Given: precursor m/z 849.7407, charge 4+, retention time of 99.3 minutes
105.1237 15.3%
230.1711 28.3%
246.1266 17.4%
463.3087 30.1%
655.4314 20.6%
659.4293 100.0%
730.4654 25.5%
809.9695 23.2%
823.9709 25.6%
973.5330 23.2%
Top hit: (tmt)-QLLATASC(cam)SQK(tmt)PSDPVLNALLAPVSK(tmt) [toss-up, 60%]
Ion assignments: 230.1711 tag ion; 463.3087 y2; 655.4314 b4; 659.4293 y4; 730.4654 y5; 823.9709 b11++; 973.5330 b14++

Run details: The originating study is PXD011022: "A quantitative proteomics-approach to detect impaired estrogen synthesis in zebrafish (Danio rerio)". The sample was sourced from Danio rerio. Conditions of this sample: material: testis; time: 21 days exposure. Proteins were subjected to digestion with trypsin. The measurements were made on Q Exactive.